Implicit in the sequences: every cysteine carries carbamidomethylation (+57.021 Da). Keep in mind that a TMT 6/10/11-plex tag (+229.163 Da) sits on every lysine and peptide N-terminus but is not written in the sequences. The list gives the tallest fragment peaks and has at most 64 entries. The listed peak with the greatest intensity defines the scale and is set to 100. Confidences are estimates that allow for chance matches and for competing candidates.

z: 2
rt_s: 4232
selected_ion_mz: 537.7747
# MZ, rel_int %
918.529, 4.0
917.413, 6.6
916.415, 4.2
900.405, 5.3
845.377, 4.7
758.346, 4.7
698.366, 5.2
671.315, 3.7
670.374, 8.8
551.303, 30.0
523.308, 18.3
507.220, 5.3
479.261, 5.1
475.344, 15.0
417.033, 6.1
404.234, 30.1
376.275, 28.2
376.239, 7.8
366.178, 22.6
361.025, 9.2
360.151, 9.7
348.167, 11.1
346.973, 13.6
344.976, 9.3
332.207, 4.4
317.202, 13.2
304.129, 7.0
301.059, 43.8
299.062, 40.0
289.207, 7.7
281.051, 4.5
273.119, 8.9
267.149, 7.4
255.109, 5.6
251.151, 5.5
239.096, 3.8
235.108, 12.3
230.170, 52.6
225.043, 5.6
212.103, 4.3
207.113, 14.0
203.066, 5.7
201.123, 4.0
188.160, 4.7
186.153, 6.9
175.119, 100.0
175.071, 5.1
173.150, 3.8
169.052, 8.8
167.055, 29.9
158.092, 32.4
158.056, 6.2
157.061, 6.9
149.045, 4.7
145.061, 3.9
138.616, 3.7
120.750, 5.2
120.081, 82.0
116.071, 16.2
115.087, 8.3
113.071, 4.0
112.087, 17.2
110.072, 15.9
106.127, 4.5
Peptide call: SSFFSDR
P(correct): 0.98
Modifications: only the fixed ones; Formula: C45[13C]4H72N11[15N]O15; Precursor mass error: +0.4 ppm; Cleavages seen: 5 of 6; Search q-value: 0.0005; Protein's organism: Homo sapiens; Measured neutral mass: 1073.535 Da; Residues whose order the peaks leave open: S5-D6
What each peak is: 175.119 = y1 | 120.081 = imm(F) | 230.170 = whole tag | 158.092 = y1-NH3 | 404.234 = b2 | 551.303 = b3 | 523.308 = a3 | 112.087 = imm(R-NH3) | 207.113 = int SF-CO | 317.202 = b1 | 235.108 = int SF | 360.151 = y3-NH3 | 273.119 = y2-NH3 | 670.374 = a4 | 376.239 = a2 | 289.207 = a1 | 203.066 = int SD | 507.220 = y4-NH3 | 698.366 = b4 | 175.071 = int SD-CO | 758.346 = y6 | 671.315 = y5

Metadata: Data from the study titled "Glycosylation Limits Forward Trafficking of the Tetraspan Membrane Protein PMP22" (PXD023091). The sample comes from Homo sapiens. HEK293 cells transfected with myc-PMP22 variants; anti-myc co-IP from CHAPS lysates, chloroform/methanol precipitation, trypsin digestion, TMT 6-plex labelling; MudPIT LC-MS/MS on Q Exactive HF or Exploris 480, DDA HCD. Experimental condition: strain: HEK293; material: cell lysate; treatment: anti-myc co-immunoprecipitation (PMP22 bait); extract: anti-myc immunoprecipitate; method: TMT 6-plex, MudPIT LC-MS/MS. Proteins were proteolysed with trypsin. Peptides were fragmented with HCD.